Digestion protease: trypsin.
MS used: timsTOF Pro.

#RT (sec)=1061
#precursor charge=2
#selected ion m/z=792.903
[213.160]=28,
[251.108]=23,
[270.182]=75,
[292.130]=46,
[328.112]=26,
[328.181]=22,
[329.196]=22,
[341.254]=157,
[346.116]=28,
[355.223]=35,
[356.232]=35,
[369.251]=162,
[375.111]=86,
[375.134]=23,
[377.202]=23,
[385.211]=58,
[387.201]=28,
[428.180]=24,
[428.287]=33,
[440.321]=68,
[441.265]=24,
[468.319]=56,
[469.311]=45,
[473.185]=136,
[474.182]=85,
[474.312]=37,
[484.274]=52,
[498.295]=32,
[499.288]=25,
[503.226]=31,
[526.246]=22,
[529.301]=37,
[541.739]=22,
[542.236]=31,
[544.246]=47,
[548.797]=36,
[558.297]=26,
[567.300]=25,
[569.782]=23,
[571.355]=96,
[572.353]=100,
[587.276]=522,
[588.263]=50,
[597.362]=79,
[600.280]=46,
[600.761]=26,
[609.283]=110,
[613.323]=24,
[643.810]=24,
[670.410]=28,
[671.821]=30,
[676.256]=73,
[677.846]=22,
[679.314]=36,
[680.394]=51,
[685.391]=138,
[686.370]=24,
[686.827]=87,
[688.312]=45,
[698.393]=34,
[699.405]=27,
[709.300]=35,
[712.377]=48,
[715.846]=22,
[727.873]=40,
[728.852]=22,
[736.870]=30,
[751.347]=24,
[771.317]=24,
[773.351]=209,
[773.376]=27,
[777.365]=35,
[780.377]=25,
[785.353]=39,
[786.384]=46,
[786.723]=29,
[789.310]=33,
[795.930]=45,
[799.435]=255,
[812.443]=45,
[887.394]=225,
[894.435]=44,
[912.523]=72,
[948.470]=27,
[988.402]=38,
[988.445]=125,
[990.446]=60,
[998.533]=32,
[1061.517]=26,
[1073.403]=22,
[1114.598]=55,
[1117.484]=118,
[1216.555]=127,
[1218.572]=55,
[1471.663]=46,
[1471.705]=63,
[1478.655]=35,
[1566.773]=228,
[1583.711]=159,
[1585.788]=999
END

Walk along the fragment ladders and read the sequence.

Given a precursor m/z of 792.903 and a charge of 2+, the neutral mass equals 1583.791 Da.

The y ions, taken from the C-terminus, build up from water plus a proton (19.018):
y? 587.276: +568.258 = a gap (residues unknown)
y? 773.351: +186.075 = W
y? 887.394: +114.043 = N
y? 988.445: +101.051 = T
y? 1117.484: +129.039 = E
y? 1216.555: +99.071 = V
y? 1471.705: +255.150 = tentatively R + V, order unknown
Step from the last y ion to MH+: 113.09 = L/I

Stepping through the b ions from the N-terminus, beginning from a proton (1.007):
b2 213.160: +212.153 = tentatively L/I + V, order unknown
b3 270.182: +57.022 = G
b4 369.251: +99.069 = V
b5 468.319: +99.068 = V
b6 597.362: +129.043 = E
b8 812.443: +215.081 = tentatively N + T, or Q + S, order unknown
b9 998.533: +186.090 = W
MH+ minus water minus the last b ion: 568.26 = a gap (residues unknown)

Between the cleavages of b 213.160 and y 1471.705, by the precursor mass: 99.06 = V

Sequence with mass gaps: LVGVVETNW[gap 568.258]. Read L as L or I.

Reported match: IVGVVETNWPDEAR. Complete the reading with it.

PDEAR weighs 568.261, for the gap of 568.258.
Peptide mass: 1583.794 Da (calculated).

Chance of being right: 99%
Fragment matches:
213.160,b2
270.182,b3
341.254,a4
369.251,b4
440.321,a5
468.319,b5
587.276,y5
597.362,b6
600.280,y10-NH3^2
680.394,b7-H2O
686.827,y12^2
773.351,y6
812.443,b8
887.394,y7
988.445,y8
998.533,b9
1117.484,y9
1216.555,y10
1471.705,y13